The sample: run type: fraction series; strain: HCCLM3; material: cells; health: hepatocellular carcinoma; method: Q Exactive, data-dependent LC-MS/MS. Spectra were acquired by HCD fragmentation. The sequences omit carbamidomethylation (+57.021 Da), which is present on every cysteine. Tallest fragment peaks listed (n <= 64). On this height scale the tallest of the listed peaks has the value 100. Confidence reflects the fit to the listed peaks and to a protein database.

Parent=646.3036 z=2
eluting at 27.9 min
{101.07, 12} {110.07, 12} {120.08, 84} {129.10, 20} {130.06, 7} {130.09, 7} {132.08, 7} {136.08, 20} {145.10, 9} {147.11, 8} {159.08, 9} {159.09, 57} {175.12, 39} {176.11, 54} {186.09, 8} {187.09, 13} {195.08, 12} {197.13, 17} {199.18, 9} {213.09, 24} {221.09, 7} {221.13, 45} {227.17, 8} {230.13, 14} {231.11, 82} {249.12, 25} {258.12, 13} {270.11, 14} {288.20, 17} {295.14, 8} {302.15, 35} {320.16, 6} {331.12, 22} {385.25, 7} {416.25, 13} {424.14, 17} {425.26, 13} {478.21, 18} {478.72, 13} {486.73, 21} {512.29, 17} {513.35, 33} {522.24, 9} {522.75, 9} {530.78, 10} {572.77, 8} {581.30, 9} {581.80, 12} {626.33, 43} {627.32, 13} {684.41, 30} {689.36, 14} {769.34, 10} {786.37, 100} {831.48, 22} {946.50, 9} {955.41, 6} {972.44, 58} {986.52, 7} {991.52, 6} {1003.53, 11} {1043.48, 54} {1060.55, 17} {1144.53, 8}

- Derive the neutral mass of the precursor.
  By the relation M = (m/z − 1.00728) × 2, M is 1290.593 Da.

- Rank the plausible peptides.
  FTAWCNSHLR
Match probability: 0.99

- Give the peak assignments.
  * 786.37 = y6
* 120.08 = immonium F
* 231.11 = b2-H2O
* 972.44 = y7
* 159.09 = immonium W
* 1043.48 = y8
* 221.13 = a2
* 626.33 = y5
* 175.12 = y1
* 302.15 = b3-H2O
* 249.12 = b2
* 486.73 = y7 2+
* 288.20 = y2
* 512.29 = y4
* 230.13 = AW-CO internal
* 425.26 = y3
* 258.12 = AW internal
* 110.07 = immonium H
* 769.34 = y6-NH3
* 522.75 = y8 2+ 13C
* 522.24 = y8 2+
* 572.77 = y9 2+
* 1144.53 = y9
* 320.16 = b3

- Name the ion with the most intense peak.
  m/z 786.37 corresponds to y6, i.e. the last 6 residues (CNSHLR), charge 1+.

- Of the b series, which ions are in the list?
  b2 and b3.

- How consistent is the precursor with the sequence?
  The error is -0.1 ppm, given a calculated m/z of 646.3037.